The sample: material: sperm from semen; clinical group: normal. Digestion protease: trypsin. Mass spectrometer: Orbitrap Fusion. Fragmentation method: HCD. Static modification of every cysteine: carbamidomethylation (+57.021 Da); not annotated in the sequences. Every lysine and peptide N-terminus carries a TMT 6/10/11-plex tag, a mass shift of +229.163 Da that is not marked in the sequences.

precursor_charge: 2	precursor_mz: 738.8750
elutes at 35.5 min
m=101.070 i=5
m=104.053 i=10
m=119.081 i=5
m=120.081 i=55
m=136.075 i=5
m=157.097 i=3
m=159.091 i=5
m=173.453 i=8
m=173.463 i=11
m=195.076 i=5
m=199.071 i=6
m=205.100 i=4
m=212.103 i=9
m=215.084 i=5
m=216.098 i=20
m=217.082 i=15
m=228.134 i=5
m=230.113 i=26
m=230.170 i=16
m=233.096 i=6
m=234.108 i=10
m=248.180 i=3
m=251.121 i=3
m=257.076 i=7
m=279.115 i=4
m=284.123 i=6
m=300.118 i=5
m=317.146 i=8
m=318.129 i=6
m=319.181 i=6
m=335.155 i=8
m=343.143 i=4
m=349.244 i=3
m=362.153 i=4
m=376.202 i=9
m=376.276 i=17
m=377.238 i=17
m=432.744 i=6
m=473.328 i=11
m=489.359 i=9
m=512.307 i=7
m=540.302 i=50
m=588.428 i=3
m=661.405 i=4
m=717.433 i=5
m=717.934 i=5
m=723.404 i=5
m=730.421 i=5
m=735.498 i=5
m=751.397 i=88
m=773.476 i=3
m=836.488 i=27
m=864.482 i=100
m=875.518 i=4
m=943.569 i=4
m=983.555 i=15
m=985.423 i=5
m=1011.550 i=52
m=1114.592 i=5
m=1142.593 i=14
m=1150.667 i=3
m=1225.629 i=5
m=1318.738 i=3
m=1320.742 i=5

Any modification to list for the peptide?
No, none.

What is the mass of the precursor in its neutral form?
That works out to 1475.735 Da: (m/z − 1.00728) × 2.

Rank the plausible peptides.
  FYPNLFMTQS | confident, 99%

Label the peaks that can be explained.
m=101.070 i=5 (immonium Q)
m=104.053 i=10 (immonium M)
m=119.081 i=5 (?)
m=120.081 i=55 (immonium F)
m=136.075 i=5 (immonium Y)
m=157.097 i=3 (?)
m=159.091 i=5 (?)
m=173.453 i=8 (?)
m=173.463 i=11 (?)
m=195.076 i=5 (?)
m=199.071 i=6 (?)
m=205.100 i=4 (int(MT-28))
m=212.103 i=9 (int(PN))
m=215.084 i=5 (int(MT-18))
m=216.098 i=20 (y2-18)
m=217.082 i=15 (y2-17)
m=228.134 i=5 (int(NL))
m=230.113 i=26 (int(TQ))
m=230.170 i=16 (whole tag)
m=233.096 i=6 (int(MT))
m=234.108 i=10 (y2)
m=248.180 i=3 (?)
m=251.121 i=3 (int(FM-28))
m=257.076 i=7 (?)
m=279.115 i=4 (int(FM))
m=284.123 i=6 (?)
m=300.118 i=5 (?)
m=317.146 i=8 (y3-18)
m=318.129 i=6 (y3-17)
m=319.181 i=6 (?)
m=335.155 i=8 (y3)
m=343.143 i=4 (?)
m=349.244 i=3 (a1)
m=362.153 i=4 (?)
m=376.202 i=9 (?)
m=376.276 i=17 (?)
m=377.238 i=17 (b1)
m=432.744 i=6 (?)
m=473.328 i=11 (?)
m=489.359 i=9 (?)
m=512.307 i=7 (a2)
m=540.302 i=50 (b2)
m=588.428 i=3 (?)
m=661.405 i=4 (?)
m=717.433 i=5 (?)
m=717.934 i=5 (?)
m=723.404 i=5 (a4)
m=730.421 i=5 (?)
m=735.498 i=5 (?)
m=751.397 i=88 (b4)
m=773.476 i=3 (?)
m=836.488 i=27 (a5)
m=864.482 i=100 (b5)
m=875.518 i=4 (?)
m=943.569 i=4 (?)
m=983.555 i=15 (a6)
m=985.423 i=5 (?)
m=1011.550 i=52 (b6)
m=1114.592 i=5 (a7)
m=1142.593 i=14 (b7)
m=1150.667 i=3 (?)
m=1225.629 i=5 (b8-18)
m=1318.738 i=3 (?)
m=1320.742 i=5 (?)

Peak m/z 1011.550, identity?
The annotation at m/z 1011.550 is b6, which stands for the first 6 residues (FYPNLF), charge 1+.